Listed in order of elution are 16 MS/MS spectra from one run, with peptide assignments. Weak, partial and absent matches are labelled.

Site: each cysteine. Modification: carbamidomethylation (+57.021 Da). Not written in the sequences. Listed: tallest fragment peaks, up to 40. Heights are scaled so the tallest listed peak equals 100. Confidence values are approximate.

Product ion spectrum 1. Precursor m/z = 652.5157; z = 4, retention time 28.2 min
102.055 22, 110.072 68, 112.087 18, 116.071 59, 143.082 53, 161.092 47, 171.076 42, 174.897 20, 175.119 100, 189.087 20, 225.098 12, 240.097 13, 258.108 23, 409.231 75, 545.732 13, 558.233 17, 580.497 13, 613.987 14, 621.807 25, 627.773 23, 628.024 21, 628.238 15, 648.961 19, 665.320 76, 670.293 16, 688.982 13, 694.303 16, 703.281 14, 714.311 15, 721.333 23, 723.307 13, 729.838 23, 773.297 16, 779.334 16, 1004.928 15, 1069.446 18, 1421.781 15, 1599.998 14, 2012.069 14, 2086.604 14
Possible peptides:
* STSSHGTDEM[+15.9949]ESSSYRDRS[+79.9663]PHR picked at isotope +2 [0.60]
* STSSHGTDEM[+15.9949]ESS[+79.9663]SYRDRSPHR picked at isotope +2 [0.15]
* STSSHGTDEM[+15.9949]ESSS[+79.9663]YRDRSPHR picked at isotope +2 [0.15]
From protein: PHD finger protein 6 (PHF6, Q8IWS0)
Neutral mass: 2606.034 Da (M+2 peak)
Fragment assignments for the leading candidate:
immonium E 102.055
immonium H 110.072
immonium R-NH3 112.087
a2 161.092
b2-H2O 171.076
y1 175.119
b2 189.087
int(SH) 225.098
b3-H2O 258.108
y3 409.231
y10-H3PO4++ 621.807
y11-H3PO4++ 665.320
y11++ 714.311

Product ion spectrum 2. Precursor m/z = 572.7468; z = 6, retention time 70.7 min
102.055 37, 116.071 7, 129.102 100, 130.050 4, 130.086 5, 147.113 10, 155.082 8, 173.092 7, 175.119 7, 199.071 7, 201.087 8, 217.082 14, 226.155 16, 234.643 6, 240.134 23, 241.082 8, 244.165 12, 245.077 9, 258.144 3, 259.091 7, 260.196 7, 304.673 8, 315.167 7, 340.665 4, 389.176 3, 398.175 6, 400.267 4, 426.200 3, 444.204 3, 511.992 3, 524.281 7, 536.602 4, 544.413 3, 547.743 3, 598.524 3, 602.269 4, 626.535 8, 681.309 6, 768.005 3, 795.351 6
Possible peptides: unknown
Neutral mass: 3430.437 Da

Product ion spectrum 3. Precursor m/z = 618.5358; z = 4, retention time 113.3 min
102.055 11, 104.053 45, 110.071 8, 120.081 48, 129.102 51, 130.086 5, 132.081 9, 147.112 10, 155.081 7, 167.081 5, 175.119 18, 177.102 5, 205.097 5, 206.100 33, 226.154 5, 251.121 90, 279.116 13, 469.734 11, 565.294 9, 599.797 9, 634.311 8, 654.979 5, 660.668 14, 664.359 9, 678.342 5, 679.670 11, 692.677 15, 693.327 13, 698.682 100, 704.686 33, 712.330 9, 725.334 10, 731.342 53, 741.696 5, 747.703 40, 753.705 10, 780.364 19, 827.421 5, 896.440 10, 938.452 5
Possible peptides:
* MFGGPGTAS[+79.9663]RPSSSRSYVTTSTR picked at isotope +1 [0.15]
* MFGGPGTASRPSSSRS[+79.9663]YVTTSTR picked at isotope +1 [0.15]
* MFGGPGTASRPS[+79.9663]SSRSYVTTSTR picked at isotope +1 [0.15]
* MFGGPGTASRPSSS[+79.9663]RSYVTTSTR picked at isotope +1 [0.10]
Neutral mass: 2470.114 Da (M+1 peak)
Fragment assignments for the leading candidate:
immonium M 104.053
immonium F 120.081
int(GP) 155.081
y1 175.119
int(FG-CO) 177.102
int(FG) 205.097
a2 251.121
b2 279.116
y5 565.294
y6 664.359
y19+++ 693.327
y20+++ 712.330
y21+++ 731.342
y22+++ 780.364
y7 827.421
y8-H2O 896.440

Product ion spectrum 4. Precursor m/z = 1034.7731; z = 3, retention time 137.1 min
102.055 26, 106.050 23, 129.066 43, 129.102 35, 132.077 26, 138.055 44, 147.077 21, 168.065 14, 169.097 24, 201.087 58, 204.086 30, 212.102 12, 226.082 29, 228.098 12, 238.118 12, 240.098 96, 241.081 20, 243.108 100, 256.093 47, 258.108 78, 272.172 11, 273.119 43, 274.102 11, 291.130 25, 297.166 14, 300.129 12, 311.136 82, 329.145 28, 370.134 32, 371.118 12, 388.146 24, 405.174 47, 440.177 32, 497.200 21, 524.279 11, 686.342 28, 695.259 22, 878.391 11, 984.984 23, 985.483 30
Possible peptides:
* EQAEGSEPTSGTEGPEHSVNGPAS[+79.9663]PALNQGS picked at isotope +1 [0.30]
* EQAEGSEPTS[+79.9663]GTEGPEHSVNGPASPALNQGS picked at isotope +1 [0.05]
* EQAEGSEPT[+79.9663]SGTEGPEHSVNGPASPALNQGS picked at isotope +1 [0.05]
* EQAEGS[+79.9663]EPTSGTEGPEHSVNGPASPALNQGS picked at isotope +1 [0.05]
Neutral mass: 3101.297 Da (M+1 peak)
Fragment assignments for the leading candidate:
a1 102.055
y1 106.050
int(PA) 169.097
int(AE) 201.087
b2-H2O 240.098
b2-NH3 241.081
int(NQ) 243.108
b2 258.108
y3-H2O 273.119
y3-NH3 274.102
y3 291.130
int(NQG) 300.129
b3-H2O 311.136
b3 329.145
y4-NH3 388.146
y4 405.174
b4-H2O 440.177
b5-H2O 497.200
y7 686.342

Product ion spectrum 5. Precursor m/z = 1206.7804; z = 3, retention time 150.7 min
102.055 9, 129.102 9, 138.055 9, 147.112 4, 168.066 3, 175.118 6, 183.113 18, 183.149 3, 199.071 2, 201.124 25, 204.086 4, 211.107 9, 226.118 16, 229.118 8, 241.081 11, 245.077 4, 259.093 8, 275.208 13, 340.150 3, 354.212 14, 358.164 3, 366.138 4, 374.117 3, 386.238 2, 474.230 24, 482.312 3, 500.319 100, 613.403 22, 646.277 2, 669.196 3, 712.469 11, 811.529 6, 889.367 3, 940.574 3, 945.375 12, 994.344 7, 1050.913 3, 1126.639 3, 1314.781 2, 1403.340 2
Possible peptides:
* EVEEDS[+79.9663]EDEEM[+15.9949]SEDEEDDS[+79.9663]SGEEVVIPQKK picked at isotope +1 [0.20]
* EVEEDS[+79.9663]EDEEM[+15.9949]SEDEEDDSS[+79.9663]GEEVVIPQKK picked at isotope +1 [0.20]
* EVEEDS[+79.9663]EDEEM[+15.9949]S[+79.9663]EDEEDDSSGEEVVIPQKK picked at isotope +1 [0.15]
* EVEEDSEDEEM[+15.9949]S[+79.9663]EDEEDDS[+79.9663]SGEEVVIPQKK picked at isotope +1 [0.15]
Neutral mass: 3617.319 Da (M+1 peak)
Fragment assignments for the leading candidate:
a1 102.055
y1-H2O 129.102
y1 147.112
a2 201.124
b2-H2O 211.107
int(PQ) 226.118
b2 229.118
int(EE-H2O) 241.081
int(ED) 245.077
int(EE) 259.093
y2 275.208
b3-H2O 340.150
int(PQK) 354.212
b3 358.164
int(EED) 374.117
y3-NH3 386.238
y4 500.319
y5 613.403
y6 712.469
y7 811.529
y8 940.574
y10 1126.639

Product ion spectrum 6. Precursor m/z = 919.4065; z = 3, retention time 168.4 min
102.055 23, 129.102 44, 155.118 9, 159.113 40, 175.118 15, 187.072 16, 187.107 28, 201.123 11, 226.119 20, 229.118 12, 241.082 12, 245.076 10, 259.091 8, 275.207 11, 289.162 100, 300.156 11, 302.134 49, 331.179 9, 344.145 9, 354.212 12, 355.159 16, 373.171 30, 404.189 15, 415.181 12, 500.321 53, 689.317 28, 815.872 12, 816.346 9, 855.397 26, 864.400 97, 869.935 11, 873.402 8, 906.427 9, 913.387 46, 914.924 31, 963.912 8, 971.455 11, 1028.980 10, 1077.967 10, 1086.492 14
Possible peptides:
* SVDALDDLTPPSTAESGSRS[+79.9663]PTSN[+0.9840]GGR picked at isotope +1 [0.65]
Neutral mass: 2755.198 Da (M+1 peak)
Fragment assignments:
immonium E 102.055
a2 159.113
y1 175.118
int(DA) 187.072
b2 187.107
int(LD-CO) 201.123
int(LD) 229.118
y3 289.162
int(DAL) 300.156
b3 302.134
int(LDD) 344.145
b4-H2O 355.159
b4 373.171
y4 404.189
int(DALD) 415.181
y7 689.317
y17-H3PO4++ 815.872
y18-H3PO4++ 864.400
y18++ 913.387
y19-H3PO4++ 914.924
y19++ 963.912
y21-H3PO4++ 1028.980
y21++ 1077.967
y22-H3PO4++ 1086.492

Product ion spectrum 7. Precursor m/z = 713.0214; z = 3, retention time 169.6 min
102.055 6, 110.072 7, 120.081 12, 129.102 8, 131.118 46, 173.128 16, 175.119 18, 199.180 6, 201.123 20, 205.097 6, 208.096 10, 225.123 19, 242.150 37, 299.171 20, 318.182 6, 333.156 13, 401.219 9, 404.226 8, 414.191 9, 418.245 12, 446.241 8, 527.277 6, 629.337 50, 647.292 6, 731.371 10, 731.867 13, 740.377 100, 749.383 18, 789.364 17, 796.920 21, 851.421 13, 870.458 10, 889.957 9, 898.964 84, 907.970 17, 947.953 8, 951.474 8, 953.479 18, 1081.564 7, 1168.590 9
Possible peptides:
* LQGFIPCRIPSAS[+79.9663]PQTQR picked at isotope +1 [0.80]
* LQGFIPCRIPS[+79.9663]ASPQTQR picked at isotope +1 [0.10]
From protein: Mitogen-activated protein kinase kinase kinase 1 (MAP3K1, Q13233)
Neutral mass: 2136.042 Da (M+1 peak)
Fragment assignments for the leading candidate:
immonium F 120.081
y1 175.119
int(GF) 205.097
b2-NH3 225.123
b2 242.150
b3 299.171
int(GFI) 318.182
int(QGF) 333.156
y3 404.226
int(PCR) 414.191
a4 418.245
b4 446.241
int(IPCR) 527.277
y5 629.337
y13-H3PO4++ 740.377
y13++ 789.364
y14-H3PO4++ 796.920
y15-H3PO4++ 870.458
y16-H3PO4++ 898.964
y16++ 947.953
y9-H3PO4 953.479

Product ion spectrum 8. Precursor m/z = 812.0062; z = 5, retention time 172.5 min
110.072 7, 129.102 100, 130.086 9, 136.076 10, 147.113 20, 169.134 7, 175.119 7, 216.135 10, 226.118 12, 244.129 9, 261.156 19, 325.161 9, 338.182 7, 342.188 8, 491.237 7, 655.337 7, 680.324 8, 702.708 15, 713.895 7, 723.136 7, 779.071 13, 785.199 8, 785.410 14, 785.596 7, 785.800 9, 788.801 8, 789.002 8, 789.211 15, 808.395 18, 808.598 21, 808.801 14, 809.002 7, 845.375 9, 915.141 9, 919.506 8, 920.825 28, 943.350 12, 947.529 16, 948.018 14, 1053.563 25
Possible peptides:
* QGRPS[+79.9663]PTSPVKPSS[+79.9663]PASKPDGPAELPLTDREVEILNK picked at isotope +1 [0.15]
* QGRPSPTS[+79.9663]PVKPSS[+79.9663]PASKPDGPAELPLTDREVEILNK picked at isotope +1 [0.10]
* QGRPS[+79.9663]PTS[+79.9663]PVKPSSPASKPDGPAELPLTDREVEILNK picked at isotope +1 [0.10]
Neutral mass: 4054.995 Da (M+1 peak)
Fragment assignments for the leading candidate:
y1-H2O 129.102
y1-NH3 130.086
y1 147.113
int(GPA) 226.118
y2-NH3 244.129
y2 261.156
b3-NH3 325.161
b3 342.188
y19+++ 702.708
y12++ 713.895
prec-NH3^5 808.395
prec-NH3^5 isotope 808.598
prec-NH3^5 2nd isotope 808.801
prec-NH3^5 3rd isotope 809.002
y25+++ 915.141
y17++ 947.529
y19++ 1053.563

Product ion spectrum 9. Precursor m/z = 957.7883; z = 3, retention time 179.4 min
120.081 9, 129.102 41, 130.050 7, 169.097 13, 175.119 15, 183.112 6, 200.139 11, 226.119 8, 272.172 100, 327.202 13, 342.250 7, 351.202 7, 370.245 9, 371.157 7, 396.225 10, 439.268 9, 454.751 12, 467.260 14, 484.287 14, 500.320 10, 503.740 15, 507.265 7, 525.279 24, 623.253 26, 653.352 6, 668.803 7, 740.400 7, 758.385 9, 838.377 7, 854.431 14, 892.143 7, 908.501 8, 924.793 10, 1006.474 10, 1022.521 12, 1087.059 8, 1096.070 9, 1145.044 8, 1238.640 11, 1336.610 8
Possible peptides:
* AKGLNPDGTPALSTLGGFS[+79.9663]PASKPSS[+79.9663]PR picked at isotope +1 [0.85]
Formula: C118H194N34O45P2
Theoretical neutral mass: 2869.3413 Da
Bonds covered: 10 of 27
From protein: Cyclin-L1 (CCNL1, Q9UK58)
Neutral mass: 2870.343 Da (M+1 peak)
Fragment assignments:
b3-H2O++ 120.081
int(PA) 169.097
y1 175.119
b2-NH3 183.112
b2 200.139
y2 272.172
a4 342.250
b4 370.245
int(PDGT) 371.157
y9-H3PO4++ 454.751
b5-NH3 467.260
b5 484.287
y9++ 503.740
y5-H3PO4 525.279
y5 623.253
y13-H3PO4++ 668.803
y7-H3PO4 740.400
y7 838.377
b9 854.431
y9-H3PO4 908.501
prec-H3PO4+++ 924.793
y9 1006.474
b11 1022.521
y23-H3PO4++ 1145.044
y13-H3PO4 1336.610

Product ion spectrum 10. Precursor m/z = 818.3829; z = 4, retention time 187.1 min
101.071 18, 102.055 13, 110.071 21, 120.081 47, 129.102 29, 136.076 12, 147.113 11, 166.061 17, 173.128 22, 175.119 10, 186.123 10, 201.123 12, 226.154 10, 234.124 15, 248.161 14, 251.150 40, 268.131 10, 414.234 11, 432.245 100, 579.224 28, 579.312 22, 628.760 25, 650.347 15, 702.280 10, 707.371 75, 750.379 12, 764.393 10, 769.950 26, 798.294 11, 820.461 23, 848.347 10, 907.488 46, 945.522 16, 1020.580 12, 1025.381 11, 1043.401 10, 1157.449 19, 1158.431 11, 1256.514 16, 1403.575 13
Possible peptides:
* N[+0.9840]GDSQHSASSANVFPKES[+79.9663]PTQISIGAFPSTK [0.90]
Formula: C137H213N38O53P
Theoretical neutral mass: 3269.4878 Da
Bonds covered: 14 of 30
From protein: Protein TASOR 2 (TASOR2, Q5VWN6)
Neutral mass: 3269.502 Da
Fragment assignments:
immonium Q 101.071
immonium E 102.055
immonium H 110.071
immonium F 120.081
y1-H2O 129.102
y1 147.113
int(IS-CO) 173.128
int(IS) 201.123
int(PK) 226.154
y2 248.161
y4-H2O 414.234
y4 432.245
b12++ 579.224
y5 579.312
b13++ 628.760
y6 650.347
y7 707.371
b8 798.294
y8 820.461
y9 907.488
y10 1020.580
b11-H2O 1025.381
b11 1043.401
b12 1157.449
b13 1256.514
b14 1403.575

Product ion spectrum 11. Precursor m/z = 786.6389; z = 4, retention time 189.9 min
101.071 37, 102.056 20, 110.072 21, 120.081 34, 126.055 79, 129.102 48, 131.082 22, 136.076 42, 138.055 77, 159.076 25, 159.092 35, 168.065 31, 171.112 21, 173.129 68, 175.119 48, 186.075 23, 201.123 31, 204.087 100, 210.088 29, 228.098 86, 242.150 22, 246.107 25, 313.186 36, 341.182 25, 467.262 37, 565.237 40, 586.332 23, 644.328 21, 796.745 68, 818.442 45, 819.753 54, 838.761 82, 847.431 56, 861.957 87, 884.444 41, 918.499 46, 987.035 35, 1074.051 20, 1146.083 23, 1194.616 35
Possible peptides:
* ASSLQTS[+79.9663]PGSSSHLSPRPPLGSSLSPWWR picked at isotope +1 [0.70]
* ASSLQT[+79.9663]SPGSSSHLSPRPPLGSSLSPWWR picked at isotope +1 [0.10]
* ASS[+79.9663]LQTSPGSSSHLSPRPPLGSSLSPWWR picked at isotope +1 [0.05]
From protein: Lysine-specific demethylase 2B (KDM2B, Q8NHM5)
Neutral mass: 3142.526 Da (M+1 peak)
Fragment assignments for the leading candidate:
immonium Q 101.071
immonium H 110.072
a2 131.082
b2 159.076
immonium W 159.092
y1 175.119
b3-H2O 228.098
b3 246.107
b4-H2O 341.182
y4 644.328
y22+++ 796.745
y14++ 818.442
y15++ 861.957
y16++ 918.499
y17++ 987.035
y19++ 1074.051
y21++ 1146.083
y22++ 1194.616

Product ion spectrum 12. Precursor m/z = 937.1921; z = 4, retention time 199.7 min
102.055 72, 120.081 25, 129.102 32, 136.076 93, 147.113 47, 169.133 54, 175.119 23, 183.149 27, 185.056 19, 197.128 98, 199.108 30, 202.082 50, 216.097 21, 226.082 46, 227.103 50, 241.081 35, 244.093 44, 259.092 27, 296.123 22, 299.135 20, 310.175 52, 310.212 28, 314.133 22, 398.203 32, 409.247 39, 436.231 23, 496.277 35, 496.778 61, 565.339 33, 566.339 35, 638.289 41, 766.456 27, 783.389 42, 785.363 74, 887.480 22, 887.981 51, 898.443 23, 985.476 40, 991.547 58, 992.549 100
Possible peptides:
* SNPVIPISSSNHSARS[+79.9663]PFEGAVTESQSLFSDNFR picked at isotope +1 [0.35]
* SNPVIPIS[+79.9663]SSNHSARSPFEGAVTESQSLFSDNFR picked at isotope +1 [0.10]
* SNPVIPISS[+79.9663]SNHSARSPFEGAVTESQSLFSDNFR picked at isotope +1 [0.10]
* SNPVIPISSS[+79.9663]NHSARSPFEGAVTESQSLFSDNFR picked at isotope +1 [0.10]
Neutral mass: 3744.739 Da (M+1 peak)
Fragment assignments for the leading candidate:
immonium E 102.055
immonium F 120.081
y1 175.119
b2-NH3 185.056
b2 202.082
b3 299.135
int(PVI) 310.212
b4 398.203
y3 436.231
y5 638.289
y6 785.363
y7 898.443
y8 985.476

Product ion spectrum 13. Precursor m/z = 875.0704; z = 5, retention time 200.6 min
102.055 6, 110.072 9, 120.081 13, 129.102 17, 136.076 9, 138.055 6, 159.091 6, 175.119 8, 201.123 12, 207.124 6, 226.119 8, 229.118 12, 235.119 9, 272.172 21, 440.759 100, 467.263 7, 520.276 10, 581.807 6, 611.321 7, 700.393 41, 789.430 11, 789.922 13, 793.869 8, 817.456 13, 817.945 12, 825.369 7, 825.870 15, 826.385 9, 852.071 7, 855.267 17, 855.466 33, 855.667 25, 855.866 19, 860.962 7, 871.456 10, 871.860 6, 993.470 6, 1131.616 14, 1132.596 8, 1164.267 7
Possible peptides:
* RGS[+79.9663]GTLLLDHISQTRPGFLPPLNVSPHPPIPDIRPQPGGR picked at isotope +1 [0.35]
* RGSGT[+79.9663]LLLDHISQTRPGFLPPLNVSPHPPIPDIRPQPGGR picked at isotope +1 [0.20]
Neutral mass: 4370.316 Da (M+1 peak)
Fragment assignments for the leading candidate:
immonium H 110.072
immonium F 120.081
y1 175.119
int(IS) 201.123
int(PH-CO) 207.124
int(PQ) 226.119
int(LD) 229.118
int(PH) 235.119
y8++ 440.759
y13+++ 467.263
int(PPIPD) 520.276
y6 611.321
y13++ 700.393
y15++ 817.456
prec-H3PO4^5 855.267
prec-H3PO4^5 isotope 855.466
prec-H3PO4^5 2nd isotope 855.667
prec-H3PO4^5 3rd isotope 855.866
y16++ 860.962
prec-NH3^5 871.456
b9 993.470
b32+++ 1164.267

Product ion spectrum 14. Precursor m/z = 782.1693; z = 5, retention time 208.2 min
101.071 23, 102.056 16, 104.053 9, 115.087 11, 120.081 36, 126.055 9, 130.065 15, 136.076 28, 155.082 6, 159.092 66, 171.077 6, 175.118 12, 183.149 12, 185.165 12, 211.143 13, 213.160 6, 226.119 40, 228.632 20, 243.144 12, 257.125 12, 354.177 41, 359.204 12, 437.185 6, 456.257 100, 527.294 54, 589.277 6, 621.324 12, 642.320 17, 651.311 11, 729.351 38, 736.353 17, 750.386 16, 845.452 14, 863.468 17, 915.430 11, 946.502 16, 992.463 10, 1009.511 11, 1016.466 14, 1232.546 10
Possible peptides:
* VLTCYLLPQQPPPSLEDAGQQGS[+79.9663]LSETWSDAPPSR picked at isotope +2 [0.70]
* VLTCYLLPQQPPPSLEDAGQQGSLS[+79.9663]ETWSDAPPSR picked at isotope +2 [0.10]
* VLTCYLLPQQPPPS[+79.9663]LEDAGQQGSLSETWSDAPPSR picked at isotope +2 [0.05]
From protein: Protein scribble homolog (SCRIB, Q14160)
Neutral mass: 3905.810 Da (M+2 peak)
Fragment assignments for the leading candidate:
immonium Q 101.071
immonium E 102.056
immonium Y 136.076
immonium W 159.092
y1 175.118
int(LP-CO) 183.149
a2 185.165
int(LP) 211.143
b2 213.160
int(PQ) 226.119
y4++ 228.632
int(QQ) 257.125
int(PQQ) 354.177
y3 359.204
int(CYL) 437.185
y4 456.257
y5 527.294
int(PPPSLE) 621.324
y6 642.320
y7 729.351
y14-H3PO4++ 736.353
b6 750.386
b7-H2O 845.452
b7 863.468
y8 915.430
y11 1232.546

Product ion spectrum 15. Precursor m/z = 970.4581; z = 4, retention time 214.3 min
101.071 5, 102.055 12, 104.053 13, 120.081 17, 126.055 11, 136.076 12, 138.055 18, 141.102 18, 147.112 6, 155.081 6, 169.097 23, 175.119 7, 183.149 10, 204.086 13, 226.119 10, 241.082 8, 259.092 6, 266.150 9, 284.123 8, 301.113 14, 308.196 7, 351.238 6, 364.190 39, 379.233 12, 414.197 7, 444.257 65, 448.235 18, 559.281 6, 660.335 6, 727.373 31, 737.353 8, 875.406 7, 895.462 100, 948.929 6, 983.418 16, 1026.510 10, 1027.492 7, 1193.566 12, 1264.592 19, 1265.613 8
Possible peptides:
* APPLPDS[+79.9663]PQPLASS[+79.9663]PGPWGLEALAGGDLMPAPADPTAR picked at isotope +1 [0.80]
* APPLPDS[+79.9663]PQPLAS[+79.9663]SPGPWGLEALAGGDLMPAPADPTAR picked at isotope +1 [0.10]
From protein: F-BAR domain only protein 1 (FCHO1, O14526)
Neutral mass: 3877.803 Da (M+1 peak)
Fragment assignments for the leading candidate:
immonium Q 101.071
immonium E 102.055
immonium M 104.053
a2 141.102
int(PG) 155.081
b2 169.097
y1 175.119
int(PQ) 226.119
b3 266.150
int(PAD) 284.123
int(AGGD) 301.113
int(PPL) 308.196
a4 351.238
y7++ 364.190
b4 379.233
y4 444.257
y9++ 448.235
y5 559.281
b7-H3PO4 660.335
y7 727.373
y9 895.462
b9 983.418
y10 1026.510
b11 1193.566
b12 1264.592

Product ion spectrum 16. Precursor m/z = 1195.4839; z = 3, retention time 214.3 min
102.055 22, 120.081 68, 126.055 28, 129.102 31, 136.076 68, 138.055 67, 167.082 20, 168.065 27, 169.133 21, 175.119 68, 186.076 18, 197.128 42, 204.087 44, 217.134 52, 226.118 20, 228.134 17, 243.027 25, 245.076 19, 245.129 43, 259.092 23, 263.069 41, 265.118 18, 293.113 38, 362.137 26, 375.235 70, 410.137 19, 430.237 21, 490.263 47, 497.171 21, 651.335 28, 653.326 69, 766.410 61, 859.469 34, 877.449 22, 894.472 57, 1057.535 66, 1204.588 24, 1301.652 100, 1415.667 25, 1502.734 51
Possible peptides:
* YEEGES[+79.9663]EAES[+79.9663]ITSFM[+15.9949]DVSNPFYQLYDTVR picked at isotope +2 [0.30]
* YEEGES[+79.9663]EAESITS[+79.9663]FM[+15.9949]DVSNPFYQLYDTVR picked at isotope +2 [0.20]
* YEEGESEAES[+79.9663]ITS[+79.9663]FM[+15.9949]DVSNPFYQLYDTVR picked at isotope +2 [0.15]
* YEEGES[+79.9663]EAESIT[+79.9663]SFM[+15.9949]DVSNPFYQLYDTVR picked at isotope +2 [0.10]
Neutral mass: 3583.430 Da (M+2 peak)
Fragment assignments for the leading candidate:
immonium E 102.055
immonium F 120.081
immonium Y 136.076
y1 175.119
int(PF-CO) 217.134
int(PF) 245.129
int(EE) 259.092
int(M[+15.9949]D) 263.069
a2 265.118
b2 293.113
int(M[+15.9949]DV) 362.137
y3 375.235
int(FM[+15.9949]D) 410.137
y4 490.263
int(SFM[+15.9949]D) 497.171
y10++ 651.335
y5 653.326
y6 766.410
y7-NH3 877.449
y7 894.472
y8 1057.535
y9 1204.588
y10 1301.652
y12 1502.734

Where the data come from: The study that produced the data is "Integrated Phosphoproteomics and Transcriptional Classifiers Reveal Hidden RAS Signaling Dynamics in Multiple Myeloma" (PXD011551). The biological material was derived from Homo sapiens. Phosphoproteomics of human multiple myeloma cell lines to study RAS-related signaling. Here two lines, MM.1S and AMO-1, are profiled in three biological replicates each, label-free. Cells lysed in guanidine HCl, trypsin digested, desalted on C18, phosphopeptides enriched by Fe3+-IMAC; nanoLC 3.5 h gradient on C18, Q Exactive Plus, data-dependent HCD, label-free. Experimental condition: health: multiple myeloma; strain: AMO-1; extract: phosphopeptide enrichment (Fe3+-IMAC). Protease used: trypsin. Measured on Q Exactive Plus (HCD).